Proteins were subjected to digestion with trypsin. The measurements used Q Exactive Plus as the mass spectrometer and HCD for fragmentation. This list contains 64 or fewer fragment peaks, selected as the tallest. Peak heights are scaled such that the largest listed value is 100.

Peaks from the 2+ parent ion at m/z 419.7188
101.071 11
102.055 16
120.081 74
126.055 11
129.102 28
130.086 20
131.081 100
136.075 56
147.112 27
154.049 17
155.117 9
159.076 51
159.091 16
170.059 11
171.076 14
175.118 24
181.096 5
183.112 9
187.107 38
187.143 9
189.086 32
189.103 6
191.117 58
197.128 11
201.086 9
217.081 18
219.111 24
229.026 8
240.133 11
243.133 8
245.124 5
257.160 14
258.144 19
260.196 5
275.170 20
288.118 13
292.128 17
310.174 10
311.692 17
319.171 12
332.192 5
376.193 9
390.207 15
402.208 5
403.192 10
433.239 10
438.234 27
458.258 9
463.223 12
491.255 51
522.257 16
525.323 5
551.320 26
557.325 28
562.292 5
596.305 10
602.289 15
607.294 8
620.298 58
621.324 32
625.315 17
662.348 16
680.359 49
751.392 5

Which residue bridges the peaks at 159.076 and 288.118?
gap=129.042; residue=glutamate (E); residue mass=129.043

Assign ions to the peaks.
Q immonium at 101.071 | E immonium at 102.055 | y1-H2O at 129.102 | y1-NH3 at 130.086 | a2 at 131.081 | Y immonium at 136.075 | y1 at 147.112 | b2 at 159.076 | y2-H2O at 257.160 | y2-NH3 at 258.144 | y2 at 275.170 | b3 at 288.118 | y3 at 438.234 | y4 at 551.320 | y5-H2O at 662.348 | y5 at 680.359 | y6 at 751.392

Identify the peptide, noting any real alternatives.
SAELYQK
Confidence: 0.99

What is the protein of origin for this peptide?
Glutamate-1-semialdehyde 2,1-aminomutase (hemL, Q9KU97), residues 4 to 10.

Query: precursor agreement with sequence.
Theoretical m/z 419.7189; mass error -0.2 ppm.

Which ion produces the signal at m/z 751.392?
Assignment for m/z 751.392: y6, i.e. the last 6 residues (AELYQK), charge 1+.

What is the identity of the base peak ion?
mz=131.081; ion=a2; description=the first 2 residues (SA), charge 1+, minus CO